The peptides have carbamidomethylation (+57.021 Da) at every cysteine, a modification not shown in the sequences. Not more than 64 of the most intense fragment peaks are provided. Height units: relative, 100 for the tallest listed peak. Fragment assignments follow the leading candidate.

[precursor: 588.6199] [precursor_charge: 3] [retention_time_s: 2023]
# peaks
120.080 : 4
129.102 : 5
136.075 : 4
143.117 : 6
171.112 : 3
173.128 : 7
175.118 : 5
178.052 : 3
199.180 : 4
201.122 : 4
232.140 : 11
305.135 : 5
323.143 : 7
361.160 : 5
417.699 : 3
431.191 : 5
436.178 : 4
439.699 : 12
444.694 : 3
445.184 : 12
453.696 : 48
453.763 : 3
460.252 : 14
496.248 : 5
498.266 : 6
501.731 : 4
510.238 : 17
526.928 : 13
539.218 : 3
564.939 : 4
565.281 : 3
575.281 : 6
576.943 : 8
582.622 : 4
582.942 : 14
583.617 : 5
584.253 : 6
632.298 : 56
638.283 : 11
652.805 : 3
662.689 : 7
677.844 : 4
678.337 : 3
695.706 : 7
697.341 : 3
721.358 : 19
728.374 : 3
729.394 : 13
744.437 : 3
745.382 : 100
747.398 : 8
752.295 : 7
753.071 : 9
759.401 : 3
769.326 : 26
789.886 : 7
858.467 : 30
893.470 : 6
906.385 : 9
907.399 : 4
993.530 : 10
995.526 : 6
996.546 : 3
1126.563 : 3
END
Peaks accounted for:
m/z 143.12: internal IG-CO
m/z 171.11: internal IG
m/z 175.12: y1
m/z 232.14: y2
m/z 305.14: b3-H2O
m/z 323.14: b3
m/z 444.69: b8-H2O(2+)
m/z 445.18: b8-NH3(2+)
m/z 453.70: b8(2+)
m/z 460.25: y4
m/z 498.27: y9(2+)
m/z 510.24: b9(2+)
m/z 526.93: y14(3+)
m/z 539.22: b5
m/z 564.94: y15(3+)
m/z 575.28: y5
m/z 582.62: p-H2O(3+)
m/z 582.94: p-NH3(3+)
m/z 632.30: y6
m/z 638.28: b6
m/z 652.81: b12(2+)
m/z 677.84: y12(2+)
m/z 721.36: y13(2+)
m/z 745.38: y7
m/z 752.30: b7-NH3
m/z 769.33: b7
m/z 789.89: y14(2+)
m/z 858.47: y8
m/z 906.39: b8
m/z 995.53: y9
m/z 1126.56: y10
Best candidate: ANHSEVMHIIGDVEGR
Confidence in the match: secure
Lower-ranked matches: none in contention
Modified residues: none | Chemical formula: C73H118N24O25S | Theoretical neutral mass: 1762.8421 Da | Bond coverage: 14 of 15 | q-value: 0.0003

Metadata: Digestion of the proteins employed trypsin. Mass spectrometer: LTQ Orbitrap Elite. Fragmentation method: HCD.